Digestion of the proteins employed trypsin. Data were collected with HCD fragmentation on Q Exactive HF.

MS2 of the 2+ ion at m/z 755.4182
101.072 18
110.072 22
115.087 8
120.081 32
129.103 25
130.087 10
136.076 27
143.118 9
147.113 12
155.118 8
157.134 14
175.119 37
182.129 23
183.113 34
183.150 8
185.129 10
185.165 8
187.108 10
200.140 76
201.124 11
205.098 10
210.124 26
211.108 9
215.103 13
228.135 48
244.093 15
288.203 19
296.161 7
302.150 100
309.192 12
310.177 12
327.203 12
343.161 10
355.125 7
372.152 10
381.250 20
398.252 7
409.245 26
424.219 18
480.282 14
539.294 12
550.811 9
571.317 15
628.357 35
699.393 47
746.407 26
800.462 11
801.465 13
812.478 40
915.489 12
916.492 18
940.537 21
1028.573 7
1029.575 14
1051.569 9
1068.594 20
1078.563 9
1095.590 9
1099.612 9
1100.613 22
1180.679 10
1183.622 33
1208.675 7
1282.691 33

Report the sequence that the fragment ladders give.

The precursor at m/z 755.4182, charge 2+, has a neutral mass of 1508.822 Da.

Stepping through the y ions from the C-terminus, beginning from water plus a proton (19.018):
y1 205.098: +186.080 = W
y2 302.150: +97.052 = P
y? 628.357: +326.207 = a stretch that the mass alone does not identify
y? 699.393: +71.036 = A
y? 812.478: +113.085 = L/I
y? 940.537: +128.059 = Q
y? 1068.594: +128.057 = Q
y? 1183.622: +115.028 = D
y? 1282.691: +99.069 = V
Spacing between the final y ion and MH+: 227.14 = a mass that would fit A + R, or L/I + N, or Q + V

b ions: N-terminus first, starting mass one proton (1.007):
b2 228.135: +227.128 = a mass that would fit A + R, or L/I + N, or Q + V
b3 327.203: +99.068 = V
b? 1095.590: +768.387 = a stretch that the mass alone does not identify
b? 1208.675: +113.085 = L/I
Between the last b ion and the whole peptide (MH+ - H2O): 283.14 = a mass that would fit P + W

The complement of y 628.357 lies 213.11 from b 1095.590: a mass that would fit G + R, or N + V

That gives <227.128>VDQQLA<213.11>LPW; these steps do not settle the rest. I and L are not distinguished.

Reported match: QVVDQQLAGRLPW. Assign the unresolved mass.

Gap 227.128 -> QV (227.127)
Gap 213.11 -> GR (213.123)
Total: 1508.810 Da calculated, 1508.822 Da from the precursor.

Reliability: almost certain, 99%
Assigned peaks:
- 205.098: y1
- 302.150: y2
- 628.357: y5
- 699.393: y6
- 812.478: y7
- 940.537: y8
- 1068.594: y9
- 1183.622: y10
- 1282.691: y11
- 228.135: b2
- 327.203: b3
- 1095.590: b10
- 1208.675: b11
- 1051.569: y9-NH3
- 210.124: b2-H2O
- 211.108: b2-NH3
- 309.192: b3-H2O
- 310.177: b3-NH3
- 424.219: b4-H2O
- 1078.563: b10-NH3
- 539.294: b10-H2O++
- 101.072: a1
- 200.140: a2
- 1180.679: a11
- 746.407: parent-H2O++
- 157.134: int. LA-CO
- 185.129: int. LA
- 187.108: int. VD-CO
- 215.103: int. VD
- 244.093: int. DQ
- 343.161: int. VDQ
- 372.152: int. DQQ
- 398.252: int. LAGR